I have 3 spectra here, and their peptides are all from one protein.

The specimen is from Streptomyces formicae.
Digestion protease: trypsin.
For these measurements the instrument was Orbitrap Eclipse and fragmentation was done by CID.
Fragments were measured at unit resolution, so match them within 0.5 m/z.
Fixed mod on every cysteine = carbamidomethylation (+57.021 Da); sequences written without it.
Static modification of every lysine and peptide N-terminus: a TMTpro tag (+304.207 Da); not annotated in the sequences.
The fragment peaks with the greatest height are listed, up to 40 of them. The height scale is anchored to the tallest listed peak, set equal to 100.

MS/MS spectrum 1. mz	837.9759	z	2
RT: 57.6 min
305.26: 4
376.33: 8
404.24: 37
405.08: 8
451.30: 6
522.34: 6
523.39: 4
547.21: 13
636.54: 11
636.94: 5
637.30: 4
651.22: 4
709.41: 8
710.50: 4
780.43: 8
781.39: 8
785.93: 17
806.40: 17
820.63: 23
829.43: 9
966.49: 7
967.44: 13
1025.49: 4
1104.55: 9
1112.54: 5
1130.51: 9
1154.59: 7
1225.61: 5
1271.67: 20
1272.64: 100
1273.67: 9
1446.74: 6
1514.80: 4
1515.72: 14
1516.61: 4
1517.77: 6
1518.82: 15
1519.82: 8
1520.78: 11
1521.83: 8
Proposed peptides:
- VPAHWEEAK, probability 99%
Marked peaks: 451.30 is y1; 522.34 is y2; 780.43 is y4; 966.49 is y5; 1271.67 is y8; 636.54 is y8++; 404.24 is b1; 709.41 is b4; 376.33 is a1; 405.08 is b1 M+1; 710.50 is b4 M+1

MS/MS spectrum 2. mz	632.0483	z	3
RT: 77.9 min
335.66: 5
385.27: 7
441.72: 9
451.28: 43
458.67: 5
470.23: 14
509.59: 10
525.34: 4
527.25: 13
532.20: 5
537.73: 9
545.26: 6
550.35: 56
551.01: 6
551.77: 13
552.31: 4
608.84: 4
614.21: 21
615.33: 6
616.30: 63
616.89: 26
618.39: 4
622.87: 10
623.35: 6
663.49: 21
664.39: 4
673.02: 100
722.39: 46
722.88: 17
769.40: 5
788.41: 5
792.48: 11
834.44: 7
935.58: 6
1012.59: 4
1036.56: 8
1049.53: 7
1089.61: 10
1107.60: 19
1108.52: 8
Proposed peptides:
- DHLVLGYEIVK, probability 99%
Marked peaks: 451.28 is y1; 550.35 is y2; 663.49 is y3; 792.48 is y4; 1012.59 is y6; 335.66 is b3++; 769.40 is b4; 385.27 is b4++; 441.72 is b5++; 470.23 is b6++; 551.77 is b7++; 616.30 is b8++; 673.02 is b9++; 722.39 is b10++; 1107.60 is y7-H2O; 664.39 is y3 M+1; 1108.52 is y7-H2O M+1

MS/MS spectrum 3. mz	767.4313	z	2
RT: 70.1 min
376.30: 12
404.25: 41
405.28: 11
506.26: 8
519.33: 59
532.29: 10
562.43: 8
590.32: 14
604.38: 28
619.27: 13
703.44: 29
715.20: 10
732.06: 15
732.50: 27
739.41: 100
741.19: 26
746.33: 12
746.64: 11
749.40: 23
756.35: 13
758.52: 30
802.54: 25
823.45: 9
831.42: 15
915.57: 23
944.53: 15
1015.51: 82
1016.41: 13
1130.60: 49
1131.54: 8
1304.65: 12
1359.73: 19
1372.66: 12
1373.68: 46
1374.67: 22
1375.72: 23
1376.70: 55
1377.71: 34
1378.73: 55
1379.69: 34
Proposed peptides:
- VDALVLSGGGGER, probability 99%
Marked peaks: 532.29 is y6; 619.27 is y7; 732.50 is y8; 831.42 is y9; 944.53 is y10; 1015.51 is y11; 1130.60 is y12; 404.25 is b1; 519.33 is b2; 590.32 is b3; 703.44 is b4; 802.54 is b5; 915.57 is b6; 1359.73 is b12; 376.30 is a1; 562.43 is a3; 758.52 is prec-H2O++; 405.28 is b1 M+1; 1016.41 is y11 M+1; 1131.54 is y12 M+1

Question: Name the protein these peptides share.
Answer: PIG-L family deacetylase (KY5_0154c, A0A291Q0R6).

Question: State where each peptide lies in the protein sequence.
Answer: VDALVLSGGGGER (42-54), VPAHWEEAK (83-91), DHLVLGYEIVK (131-141).

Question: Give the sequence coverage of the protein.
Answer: 15%, that is 33 of 215 residues.